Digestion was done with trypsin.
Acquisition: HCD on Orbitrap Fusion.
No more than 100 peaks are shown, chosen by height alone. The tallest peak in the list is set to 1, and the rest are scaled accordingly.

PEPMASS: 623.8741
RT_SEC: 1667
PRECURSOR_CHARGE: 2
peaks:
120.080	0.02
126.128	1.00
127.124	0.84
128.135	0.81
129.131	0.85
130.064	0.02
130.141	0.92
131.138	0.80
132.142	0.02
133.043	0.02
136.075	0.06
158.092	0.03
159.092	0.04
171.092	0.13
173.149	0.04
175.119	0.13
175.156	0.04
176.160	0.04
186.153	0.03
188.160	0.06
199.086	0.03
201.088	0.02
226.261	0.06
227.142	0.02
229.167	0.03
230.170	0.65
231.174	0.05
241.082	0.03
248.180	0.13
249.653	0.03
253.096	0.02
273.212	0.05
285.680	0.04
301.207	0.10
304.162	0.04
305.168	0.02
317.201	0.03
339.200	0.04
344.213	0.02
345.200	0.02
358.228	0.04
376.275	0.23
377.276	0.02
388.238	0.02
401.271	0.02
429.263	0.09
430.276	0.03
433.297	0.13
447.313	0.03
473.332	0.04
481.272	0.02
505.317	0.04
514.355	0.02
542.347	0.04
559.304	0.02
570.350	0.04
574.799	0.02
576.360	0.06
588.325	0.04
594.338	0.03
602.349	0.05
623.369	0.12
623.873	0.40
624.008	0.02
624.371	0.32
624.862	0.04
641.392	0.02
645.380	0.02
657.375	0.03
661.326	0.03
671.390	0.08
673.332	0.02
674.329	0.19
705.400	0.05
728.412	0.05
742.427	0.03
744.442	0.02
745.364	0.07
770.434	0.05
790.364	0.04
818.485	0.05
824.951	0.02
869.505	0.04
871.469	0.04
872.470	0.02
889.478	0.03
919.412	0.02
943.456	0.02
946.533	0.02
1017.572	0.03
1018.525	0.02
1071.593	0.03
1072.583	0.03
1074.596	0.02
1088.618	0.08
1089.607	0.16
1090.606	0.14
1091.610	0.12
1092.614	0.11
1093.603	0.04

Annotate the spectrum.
{"126.128": "tag reporter", "127.124": "tag reporter", "128.135": "tag reporter", "129.131": "tag reporter", "130.141": "tag reporter", "131.138": "tag reporter", "132.142": "tag reporter iso1", "230.170": "intact tag", "231.174": "intact tag iso1", "273.212": "a1", "301.207": "b1", "376.275": "y1", "377.276": "y1 iso1", "401.271": "a2", "429.263": "b2", "505.317": "y2", "514.355": "a3", "542.347": "b3", "576.360": "y3", "623.873": "p++", "624.371": "p++ iso1", "671.390": "b4", "705.400": "y4", "742.427": "b5", "818.485": "y5", "871.469": "b6", "872.470": "b6 iso1", "946.533": "y6"}

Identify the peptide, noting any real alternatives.
(tmt)-AQLEAEK(tmt) (99%)